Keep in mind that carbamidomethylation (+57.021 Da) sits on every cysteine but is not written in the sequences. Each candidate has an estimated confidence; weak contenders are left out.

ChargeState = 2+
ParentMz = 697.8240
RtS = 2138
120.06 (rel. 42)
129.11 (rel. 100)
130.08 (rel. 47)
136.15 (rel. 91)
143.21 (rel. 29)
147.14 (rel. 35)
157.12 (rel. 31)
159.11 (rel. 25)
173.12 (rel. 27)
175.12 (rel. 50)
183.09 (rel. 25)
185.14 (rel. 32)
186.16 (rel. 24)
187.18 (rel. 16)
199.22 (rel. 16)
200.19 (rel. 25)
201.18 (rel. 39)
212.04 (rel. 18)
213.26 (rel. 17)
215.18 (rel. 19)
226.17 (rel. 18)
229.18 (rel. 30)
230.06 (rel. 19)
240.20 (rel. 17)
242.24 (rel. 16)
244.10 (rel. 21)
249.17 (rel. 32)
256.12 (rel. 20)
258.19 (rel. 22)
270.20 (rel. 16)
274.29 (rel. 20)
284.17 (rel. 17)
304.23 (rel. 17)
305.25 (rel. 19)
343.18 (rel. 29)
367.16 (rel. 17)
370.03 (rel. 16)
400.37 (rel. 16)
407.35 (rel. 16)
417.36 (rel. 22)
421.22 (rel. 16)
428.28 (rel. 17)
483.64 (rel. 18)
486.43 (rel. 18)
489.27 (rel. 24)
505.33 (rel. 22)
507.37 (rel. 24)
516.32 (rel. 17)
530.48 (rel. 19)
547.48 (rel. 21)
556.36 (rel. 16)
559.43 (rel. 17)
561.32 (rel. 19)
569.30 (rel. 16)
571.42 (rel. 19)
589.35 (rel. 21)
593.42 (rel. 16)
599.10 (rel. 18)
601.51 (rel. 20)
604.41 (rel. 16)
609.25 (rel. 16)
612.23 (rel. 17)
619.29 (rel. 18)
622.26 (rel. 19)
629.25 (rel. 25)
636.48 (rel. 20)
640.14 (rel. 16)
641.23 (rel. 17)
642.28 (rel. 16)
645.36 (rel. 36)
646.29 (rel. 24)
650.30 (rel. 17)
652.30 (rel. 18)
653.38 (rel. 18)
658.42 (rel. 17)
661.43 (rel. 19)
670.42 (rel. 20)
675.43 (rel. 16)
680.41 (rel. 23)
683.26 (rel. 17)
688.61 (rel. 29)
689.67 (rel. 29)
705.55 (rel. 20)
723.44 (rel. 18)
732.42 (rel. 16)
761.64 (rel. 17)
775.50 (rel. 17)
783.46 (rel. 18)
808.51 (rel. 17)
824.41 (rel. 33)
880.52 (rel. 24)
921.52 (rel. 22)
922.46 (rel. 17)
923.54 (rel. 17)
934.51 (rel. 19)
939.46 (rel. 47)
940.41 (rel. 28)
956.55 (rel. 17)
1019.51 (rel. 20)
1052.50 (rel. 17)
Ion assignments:
129.11,y1-H2O
147.14,y1
159.11,immonium W
201.18,a2
229.18,b2
343.18,b3
428.28,a4
489.27,y4-H2O
507.37,y4
571.42,b5
622.26,y5
723.44,y6
824.41,y7
939.46,y8
940.41,y8 isotope
1052.50,y9
Interpretation: IDNLDTTDSSWK 99%
Modified residues: none
Calculated monoisotopic mass: 1393.6361 Da
Bonds covered: 8 of 11
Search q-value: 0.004
From protein: P/Homo B domain-containing protein (A0A913X931)
Protein positions: 443-454
Taxon: Exaiptasia diaphana
Order taken from the database: I1-D2, S9-W11

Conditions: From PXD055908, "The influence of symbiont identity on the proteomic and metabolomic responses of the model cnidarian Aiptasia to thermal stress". This one is from Exaiptasia diaphana. The sample: material: host tissue fraction (symbionts removed). Enzymatic digestion was performed using trypsin. How were the spectra acquired? On Orbitrap Fusion Lumos, using HCD. Low-resolution MS/MS; allow 0.5 m/z on fragment masses.